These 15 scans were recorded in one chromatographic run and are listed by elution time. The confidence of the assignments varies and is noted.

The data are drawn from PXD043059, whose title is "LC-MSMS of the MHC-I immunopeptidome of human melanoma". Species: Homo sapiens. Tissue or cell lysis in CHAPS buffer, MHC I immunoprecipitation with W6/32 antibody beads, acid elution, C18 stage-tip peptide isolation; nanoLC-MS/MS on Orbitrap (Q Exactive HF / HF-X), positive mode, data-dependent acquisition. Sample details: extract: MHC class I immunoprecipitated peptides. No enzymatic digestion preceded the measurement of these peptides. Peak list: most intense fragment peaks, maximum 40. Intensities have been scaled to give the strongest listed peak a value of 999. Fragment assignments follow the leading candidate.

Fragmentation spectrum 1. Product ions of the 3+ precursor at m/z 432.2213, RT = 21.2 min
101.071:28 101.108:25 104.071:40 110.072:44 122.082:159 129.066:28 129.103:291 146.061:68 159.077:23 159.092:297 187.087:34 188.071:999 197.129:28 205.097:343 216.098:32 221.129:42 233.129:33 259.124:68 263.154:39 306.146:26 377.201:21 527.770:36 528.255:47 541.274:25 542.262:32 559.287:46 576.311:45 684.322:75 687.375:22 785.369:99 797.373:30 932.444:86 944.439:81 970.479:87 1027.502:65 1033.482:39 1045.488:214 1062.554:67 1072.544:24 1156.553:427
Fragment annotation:
m/z 205.097: y1 +W
m/z 306.146: y2 +T
m/z 559.287: b5
m/z 687.375: b6 +K
m/z 187.087: y1-18
m/z 541.274: b5-18
m/z 542.262: b5-17
m/z 1072.544: b11-18
m/z 101.108: a1
m/z 101.071: imm Q
m/z 159.092: imm W
Best match: KTNSQKGASSTW
Confidence: fairly high
Backbone bonds with an ion: 4 of 11
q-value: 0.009

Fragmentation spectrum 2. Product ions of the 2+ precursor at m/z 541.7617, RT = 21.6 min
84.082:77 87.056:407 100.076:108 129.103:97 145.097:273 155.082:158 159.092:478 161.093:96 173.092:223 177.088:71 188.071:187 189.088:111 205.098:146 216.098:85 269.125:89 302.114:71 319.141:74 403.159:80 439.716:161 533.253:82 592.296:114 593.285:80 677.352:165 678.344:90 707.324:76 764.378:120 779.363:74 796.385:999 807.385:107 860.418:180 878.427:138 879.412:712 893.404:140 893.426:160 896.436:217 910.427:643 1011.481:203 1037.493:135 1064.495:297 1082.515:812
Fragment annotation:
m/z 205.098: y1 +W
m/z 319.141: y2 +N
m/z 796.385: y6
m/z 910.427: y7 +N
m/z 1011.481: y8 +T
m/z 173.092: b2 +AT
m/z 677.352: b6
m/z 764.378: b7 +S
m/z 878.427: b8 +N
m/z 439.716: b8^2+
m/z 302.114: y2-17
m/z 779.363: y6-17
m/z 893.404: y7-17
m/z 155.082: b2-18
m/z 269.125: b3-18
m/z 860.418: b8-18
m/z 145.097: a2
m/z 533.253: prec-17^2+
m/z 1082.515: prec
m/z 216.098: internal-TN
m/z 592.296: internal-PRHSN
m/z 87.056: imm N
m/z 159.092: imm W
Best match: ATNPRHSNW
Confidence: high
Backbone bonds with an ion: 6 of 8
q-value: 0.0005

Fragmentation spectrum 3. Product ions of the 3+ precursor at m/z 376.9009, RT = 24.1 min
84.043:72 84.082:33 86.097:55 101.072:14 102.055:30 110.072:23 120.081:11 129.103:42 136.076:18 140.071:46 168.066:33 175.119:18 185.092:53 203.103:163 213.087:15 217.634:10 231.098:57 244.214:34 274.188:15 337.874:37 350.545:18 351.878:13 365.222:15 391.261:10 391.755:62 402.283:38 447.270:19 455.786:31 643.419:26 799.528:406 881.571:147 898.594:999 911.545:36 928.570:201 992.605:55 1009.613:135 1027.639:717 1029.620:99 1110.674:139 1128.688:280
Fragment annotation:
m/z 274.188: y2 +RV
m/z 402.283: y3 +K
m/z 799.528: y6 +RQL
m/z 898.594: y7 +V
m/z 1027.639: y8 +E
m/z 231.098: b2 +TE
m/z 391.755: y6-17^2+
m/z 881.571: y7-17
m/z 213.087: b2-18
m/z 203.103: a2
m/z 1128.688: prec
m/z 84.082: imm K-17
m/z 86.097: imm L/I
m/z 101.072: imm Q
m/z 102.055: imm E
Best match: TEVRQLKRV
Confidence: high
Backbone bonds with an ion: 5 of 8
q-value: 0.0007

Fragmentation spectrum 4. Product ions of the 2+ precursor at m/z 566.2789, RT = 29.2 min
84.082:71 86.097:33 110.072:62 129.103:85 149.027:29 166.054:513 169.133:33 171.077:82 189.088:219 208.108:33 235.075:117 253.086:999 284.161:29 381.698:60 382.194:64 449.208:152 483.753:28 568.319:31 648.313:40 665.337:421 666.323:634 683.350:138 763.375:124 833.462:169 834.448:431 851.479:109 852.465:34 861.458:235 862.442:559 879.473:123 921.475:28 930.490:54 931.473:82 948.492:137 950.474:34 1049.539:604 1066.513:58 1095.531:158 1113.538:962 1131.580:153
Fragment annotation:
m/z 166.054: y1 +M(+15.99)
m/z 253.086: y2 +S
m/z 449.208: y4 +PV
m/z 568.319: b5
m/z 683.350: b6 +D
m/z 879.473: b8 +PV
m/z 483.753: b9^2+ +S
m/z 189.088: y2-64
m/z 235.075: y2-18
m/z 208.108: b2-18
m/z 665.337: b6-18
m/z 666.323: b6-17
m/z 763.375: b7-17
m/z 381.698: b7-18^2+
m/z 382.194: b7-17^2+
m/z 861.458: b8-18
m/z 862.442: b8-17
m/z 948.492: b9-18
m/z 851.479: a8
m/z 284.161: internal-PVS
Best match: QPVRSDPVSM(+15.99)
Confidence: fairly high
Backbone bonds with an ion: 4 of 9
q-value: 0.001

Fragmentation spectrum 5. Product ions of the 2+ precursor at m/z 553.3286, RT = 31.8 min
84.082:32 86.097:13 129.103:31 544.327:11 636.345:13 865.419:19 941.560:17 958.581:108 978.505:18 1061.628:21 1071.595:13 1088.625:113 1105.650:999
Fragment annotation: none
Best match: no peptide assigned

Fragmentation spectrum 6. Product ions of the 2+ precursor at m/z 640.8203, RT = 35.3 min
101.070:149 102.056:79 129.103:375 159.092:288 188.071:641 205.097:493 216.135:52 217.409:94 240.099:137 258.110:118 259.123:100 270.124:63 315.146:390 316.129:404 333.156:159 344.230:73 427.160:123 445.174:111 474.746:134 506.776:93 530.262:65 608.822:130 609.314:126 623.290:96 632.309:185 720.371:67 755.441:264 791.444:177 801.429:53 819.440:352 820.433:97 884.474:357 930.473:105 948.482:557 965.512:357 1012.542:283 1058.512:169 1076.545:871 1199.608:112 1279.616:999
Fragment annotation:
m/z 205.097: y1 +W
m/z 333.156: y2 +Q
m/z 216.135: b2 +KS
m/z 344.230: b3 +K
m/z 720.371: b7
m/z 819.440: b8 +V
m/z 948.482: b9 +E
m/z 474.746: b9^2+
m/z 1076.545: b10 +Q
m/z 315.146: y2-18
m/z 316.129: y2-17
m/z 445.174: y3-17
m/z 755.441: b8-64
m/z 801.429: b8-18
m/z 930.473: b9-18
m/z 1012.542: b10-64
m/z 530.262: b10-17^2+
m/z 791.444: a8
m/z 608.822: prec-64^2+
m/z 632.309: prec-17^2+
m/z 240.099: internal-EQ-18
m/z 258.110: internal-EQ
m/z 101.070: imm Q
m/z 102.056: imm E
m/z 159.092: imm W
Best match: KSKAM(+15.99)TGVEQW
Confidence: high
Backbone bonds with an ion: 6 of 10
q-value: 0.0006

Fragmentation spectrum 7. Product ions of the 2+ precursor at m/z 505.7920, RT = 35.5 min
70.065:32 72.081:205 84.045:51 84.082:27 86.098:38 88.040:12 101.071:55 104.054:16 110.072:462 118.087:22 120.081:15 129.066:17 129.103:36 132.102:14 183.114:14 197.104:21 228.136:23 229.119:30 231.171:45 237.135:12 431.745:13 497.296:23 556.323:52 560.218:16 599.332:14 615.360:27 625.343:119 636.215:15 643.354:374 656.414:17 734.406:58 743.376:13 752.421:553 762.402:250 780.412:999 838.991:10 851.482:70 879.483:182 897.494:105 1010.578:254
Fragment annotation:
m/z 132.102: y1 +I
m/z 231.171: y2 +V
m/z 556.323: b5
m/z 643.354: b6 +S
m/z 780.412: b7 +H
m/z 879.483: b8 +V
m/z 625.343: b6-18
m/z 762.402: b7-18
m/z 615.360: a6
m/z 752.421: a7
m/z 851.482: a8
m/z 1010.578: prec
m/z 228.136: internal-IN
m/z 237.135: internal-HV
m/z 72.081: imm V
m/z 86.098: imm L/I
m/z 110.072: imm H
Best match: RINATSHVI
Confidence: high
Backbone bonds with an ion: 4 of 8
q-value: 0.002

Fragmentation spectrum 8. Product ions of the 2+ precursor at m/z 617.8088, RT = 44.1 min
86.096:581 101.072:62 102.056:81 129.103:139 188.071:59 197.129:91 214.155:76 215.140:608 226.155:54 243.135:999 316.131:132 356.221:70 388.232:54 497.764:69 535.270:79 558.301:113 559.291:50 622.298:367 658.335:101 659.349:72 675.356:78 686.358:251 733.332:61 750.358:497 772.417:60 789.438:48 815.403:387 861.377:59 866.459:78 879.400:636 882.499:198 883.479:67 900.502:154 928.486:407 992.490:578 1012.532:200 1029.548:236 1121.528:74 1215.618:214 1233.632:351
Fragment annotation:
m/z 388.232: y3 +NRV
m/z 535.270: y4 +M(+15.99)
m/z 622.298: y5 +S
m/z 750.358: y6 +Q
m/z 879.400: y7 +E
m/z 992.490: y8 +I
m/z 1121.528: y9 +E
m/z 243.135: b2 +LE
m/z 356.221: b3 +I
m/z 558.301: y5-64
m/z 686.358: y6-64
m/z 733.332: y6-17
m/z 815.403: y7-64
m/z 928.486: y8-64
m/z 215.140: a2
m/z 86.096: imm L/I
m/z 101.072: imm Q
m/z 102.056: imm E
Best match: LEIEQSM(+15.99)NRV
Confidence: high
Backbone bonds with an ion: 7 of 9
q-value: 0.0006
Apparently also in the isolation window: QLYRNPKEW, 2+, precursor 617.32. Ions: y4 559.291, b5 675.356, b6 772.417, b7 900.502, b8 1029.548

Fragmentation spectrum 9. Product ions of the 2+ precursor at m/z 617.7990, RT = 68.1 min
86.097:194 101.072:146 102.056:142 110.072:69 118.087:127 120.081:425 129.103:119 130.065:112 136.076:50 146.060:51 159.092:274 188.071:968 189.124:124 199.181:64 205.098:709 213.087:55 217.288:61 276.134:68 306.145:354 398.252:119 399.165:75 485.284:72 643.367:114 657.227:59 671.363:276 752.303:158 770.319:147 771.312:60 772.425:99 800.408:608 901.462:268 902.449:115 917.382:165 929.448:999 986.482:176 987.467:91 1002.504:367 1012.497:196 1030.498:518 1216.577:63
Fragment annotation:
m/z 205.098: y1 +W
m/z 306.145: y2 +T
m/z 398.252: b3 +RLQ
m/z 485.284: b4 +S
m/z 671.363: b5 +W
m/z 800.408: b6 +E
m/z 929.448: b7 +E
m/z 1030.498: b8 +T
m/z 643.367: a5
m/z 1002.504: a8
m/z 86.097: imm L/I
m/z 101.072: imm Q
m/z 102.056: imm E
m/z 159.092: imm W
Best match: RLQSWEETW
Confidence: high
Backbone bonds with an ion: 6 of 8
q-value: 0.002

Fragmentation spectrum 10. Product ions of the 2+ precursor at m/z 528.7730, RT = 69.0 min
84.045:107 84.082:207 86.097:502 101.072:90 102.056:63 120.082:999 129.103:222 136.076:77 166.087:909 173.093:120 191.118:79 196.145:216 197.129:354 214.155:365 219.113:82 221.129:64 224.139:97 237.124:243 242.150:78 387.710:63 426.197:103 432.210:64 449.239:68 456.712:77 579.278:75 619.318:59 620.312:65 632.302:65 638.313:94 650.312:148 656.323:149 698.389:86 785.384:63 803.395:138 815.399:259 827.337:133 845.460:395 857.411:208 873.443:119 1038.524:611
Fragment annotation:
m/z 166.087: y1 +F
m/z 237.124: y2 +A
m/z 815.399: y7
m/z 242.150: b2 +QL
m/z 219.113: y2-18
m/z 224.139: b2-18
m/z 426.197: b4-18
m/z 656.323: b6-17
m/z 803.395: b7-17
m/z 873.443: b8-18
m/z 101.072: a1
m/z 214.155: a2
m/z 432.210: internal-SDKT
m/z 84.045: imm Q-17
m/z 84.082: imm K-17
m/z 86.097: imm L/I
m/z 120.082: imm F
Best match: QLSDKTFAF
Confidence: fairly high
Backbone bonds with an ion: 3 of 8
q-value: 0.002

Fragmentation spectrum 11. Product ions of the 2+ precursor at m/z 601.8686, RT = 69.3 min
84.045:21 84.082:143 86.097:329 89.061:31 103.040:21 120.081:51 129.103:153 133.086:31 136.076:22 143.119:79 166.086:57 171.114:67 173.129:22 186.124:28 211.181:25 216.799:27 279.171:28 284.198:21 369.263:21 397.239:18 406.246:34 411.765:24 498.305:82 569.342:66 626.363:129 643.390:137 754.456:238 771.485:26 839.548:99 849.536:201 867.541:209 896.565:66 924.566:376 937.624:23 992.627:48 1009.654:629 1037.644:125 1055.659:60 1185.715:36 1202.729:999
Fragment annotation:
m/z 166.086: y1 +F
m/z 279.171: y2 +I
m/z 369.263: b3 +RVL
m/z 498.305: b4 +E
m/z 569.342: b5 +A
m/z 626.363: b6 +G
m/z 754.456: b7 +K
m/z 867.541: b8 +I
m/z 924.566: b9 +G
m/z 1037.644: b10 +I
m/z 849.536: b8-18
m/z 839.548: a8
m/z 896.565: a9
m/z 1009.654: a10
m/z 1202.729: prec
m/z 284.198: internal-IGI
m/z 84.045: imm E-18
m/z 84.082: imm K-17
m/z 86.097: imm L/I
m/z 120.081: imm F
Best match: RVLEAGKIGIF
Confidence: high
Backbone bonds with an ion: 8 of 10
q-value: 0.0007

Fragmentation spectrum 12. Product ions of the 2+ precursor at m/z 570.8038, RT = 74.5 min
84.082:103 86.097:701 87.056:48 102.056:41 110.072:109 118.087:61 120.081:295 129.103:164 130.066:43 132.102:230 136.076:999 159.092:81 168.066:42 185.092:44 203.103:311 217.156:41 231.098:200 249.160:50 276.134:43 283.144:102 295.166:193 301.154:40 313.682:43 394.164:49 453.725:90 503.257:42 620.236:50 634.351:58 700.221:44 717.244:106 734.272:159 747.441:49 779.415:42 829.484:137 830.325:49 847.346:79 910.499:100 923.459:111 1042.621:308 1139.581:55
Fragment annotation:
m/z 132.102: y1 +I
m/z 634.351: y5
m/z 747.441: y6 +L
m/z 910.499: y7 +Y
m/z 231.098: b2 +TE
m/z 394.164: b3 +Y
m/z 203.103: a2
m/z 84.082: imm K-17
m/z 86.097: imm L/I
m/z 102.056: imm E
m/z 136.076: imm Y
m/z 159.092: imm W
Best match: TEYLKTSWI
Confidence: high
Backbone bonds with an ion: 4 of 8
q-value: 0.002

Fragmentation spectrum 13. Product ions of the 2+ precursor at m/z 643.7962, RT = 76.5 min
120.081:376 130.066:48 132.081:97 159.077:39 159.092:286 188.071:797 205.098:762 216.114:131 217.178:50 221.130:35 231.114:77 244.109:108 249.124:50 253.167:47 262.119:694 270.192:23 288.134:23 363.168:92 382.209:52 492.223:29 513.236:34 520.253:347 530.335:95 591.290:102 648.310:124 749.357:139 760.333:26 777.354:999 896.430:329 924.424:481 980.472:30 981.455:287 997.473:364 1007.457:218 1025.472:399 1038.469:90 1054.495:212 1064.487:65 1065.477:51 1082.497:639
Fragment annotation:
m/z 205.098: y1 +W
m/z 262.119: y2 +G
m/z 363.168: y3 +T
m/z 520.253: b4
m/z 591.290: b5 +A
m/z 648.310: b6 +G
m/z 777.354: b7 +E
m/z 924.424: b8 +F
m/z 1025.472: b9 +T
m/z 513.236: b9^2+
m/z 1082.497: b10 +G
m/z 244.109: y2-18
m/z 492.223: y4-18
m/z 760.333: b7-17
m/z 1007.457: b9-18
m/z 1064.487: b10-18
m/z 1065.477: b10-17
m/z 749.357: a7
m/z 896.430: a8
m/z 997.473: a9
m/z 1054.495: a10
m/z 159.077: internal-TG
m/z 221.130: internal-TF-28
m/z 231.114: internal-TF-18
m/z 249.124: internal-TF
m/z 120.081: imm F
m/z 159.092: imm W
Best match: RTFDAGEFTGW
Confidence: high
Backbone bonds with an ion: 7 of 10
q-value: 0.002

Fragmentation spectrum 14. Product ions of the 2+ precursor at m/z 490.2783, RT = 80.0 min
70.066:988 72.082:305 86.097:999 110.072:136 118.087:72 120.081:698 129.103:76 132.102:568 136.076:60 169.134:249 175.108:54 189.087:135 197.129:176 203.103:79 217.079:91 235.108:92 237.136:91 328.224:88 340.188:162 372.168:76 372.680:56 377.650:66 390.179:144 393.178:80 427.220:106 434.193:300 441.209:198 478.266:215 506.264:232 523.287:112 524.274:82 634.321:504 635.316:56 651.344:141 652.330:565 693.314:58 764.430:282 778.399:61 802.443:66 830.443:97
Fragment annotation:
m/z 132.102: y1 +I
m/z 328.224: y3 +PV
m/z 523.287: b5
m/z 652.330: b6 +E
m/z 393.178: b4-17
m/z 506.264: b5-17
m/z 634.321: b6-18
m/z 830.443: b8-18
m/z 169.134: internal-PV-28
m/z 197.129: internal-PV
m/z 340.188: internal-PLE
m/z 427.220: internal-SPLE
m/z 524.274: internal-PSPLE
m/z 70.066: imm P
m/z 72.082: imm V
m/z 86.097: imm L/I
Best match: QPSPLEPVI
Confidence: fairly high
Backbone bonds with an ion: 3 of 8
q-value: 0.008

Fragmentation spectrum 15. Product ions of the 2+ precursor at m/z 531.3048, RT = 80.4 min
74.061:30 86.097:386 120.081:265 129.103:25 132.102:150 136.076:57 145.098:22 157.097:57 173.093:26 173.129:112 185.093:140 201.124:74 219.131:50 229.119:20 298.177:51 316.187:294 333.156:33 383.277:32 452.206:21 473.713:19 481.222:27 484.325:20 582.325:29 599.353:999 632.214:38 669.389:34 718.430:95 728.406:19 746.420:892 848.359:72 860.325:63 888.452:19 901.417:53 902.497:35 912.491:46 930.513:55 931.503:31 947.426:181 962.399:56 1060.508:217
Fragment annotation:
m/z 132.102: y1 +L
m/z 219.131: y2 +S
m/z 316.187: y3 +P
m/z 383.277: b3 +RII
m/z 484.325: b4 +T
m/z 599.353: b5 +D
m/z 746.420: b6 +F
m/z 930.513: b8 +PS
m/z 201.124: y2-18
m/z 298.177: y3-18
m/z 582.325: b5-17
m/z 728.406: b6-18
m/z 912.491: b8-18
m/z 718.430: a6
m/z 157.097: internal-PS-28
m/z 185.093: internal-PS
m/z 74.061: imm T
m/z 86.097: imm L/I
m/z 120.081: imm F
Best match: RIITDFPSL
Confidence: high
Backbone bonds with an ion: 6 of 8
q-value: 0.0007